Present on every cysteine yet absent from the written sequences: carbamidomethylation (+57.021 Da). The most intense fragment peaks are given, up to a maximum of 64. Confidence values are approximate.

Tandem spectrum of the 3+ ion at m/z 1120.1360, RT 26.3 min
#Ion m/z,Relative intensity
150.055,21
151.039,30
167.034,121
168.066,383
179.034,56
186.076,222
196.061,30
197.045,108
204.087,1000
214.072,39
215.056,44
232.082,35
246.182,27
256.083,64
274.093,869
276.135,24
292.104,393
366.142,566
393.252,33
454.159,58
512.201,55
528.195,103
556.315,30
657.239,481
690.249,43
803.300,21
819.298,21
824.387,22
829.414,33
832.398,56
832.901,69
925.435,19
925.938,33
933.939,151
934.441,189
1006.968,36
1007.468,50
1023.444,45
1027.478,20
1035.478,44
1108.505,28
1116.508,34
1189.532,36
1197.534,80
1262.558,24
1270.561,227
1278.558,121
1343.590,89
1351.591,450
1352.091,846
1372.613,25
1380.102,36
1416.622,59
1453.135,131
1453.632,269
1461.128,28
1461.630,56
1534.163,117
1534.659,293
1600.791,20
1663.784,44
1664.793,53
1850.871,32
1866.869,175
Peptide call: LAFQNM[Oxidation]N[Glycan:HexNAc3Hex4Fuc1NeuAc1]GSEYFVK
ID confidence: probable
Modified residues: oxidation on M6 and an N-glycan of composition HexNAc3Hex4Fuc1NeuAc1 on N7
Calculated mass: 3357.3739 Da
Error: +3.6 ppm
Bonds covered: 4 of 13
Species: Homo sapiens
Measured neutral mass: 3357.386 Da
Order not fixed by the main ion series: L1-N7, G8-E10, V13-K14
Annotation:
ox HexNAc-2H2O: 168.066
ox HexNAc-H2O: 186.076
ox HexNAc: 204.087
y2+: 246.182
ox NeuAc-H2O: 274.093
internal FQ: 276.135
ox NeuAc: 292.104
ox HexHexNAc: 366.142
y3+: 393.252
ox HexHexNAcFuc: 512.201
ox Hex2HexNAc: 528.195
y4+: 556.315
ox HexHexNAcNeuAc: 657.239
y7+: 829.414
Y0++: 832.398
Y0++ M+1: 832.901
y8-H2O+: 925.435
Y1++: 933.939
Y1++ M+1: 934.441
Y1+Fuc++: 1006.968
Y1+Fuc++ M+1: 1007.468
Y2++: 1035.478
Y2+Fuc++: 1108.505
Y3++: 1116.508
Y4++: 1197.534
Y5++: 1278.558
y12-H2O+: 1461.630
Y0+: 1663.784
Y0+ M+1: 1664.793
Y1+: 1866.869

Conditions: Origin (species): Homo sapiens. Sample conditions: extract: anti-MSLN affinity-purified shed MSLN, trypsin digest; fraction: fraction 2. Digested with trypsin. For these measurements the instrument was Orbitrap Fusion.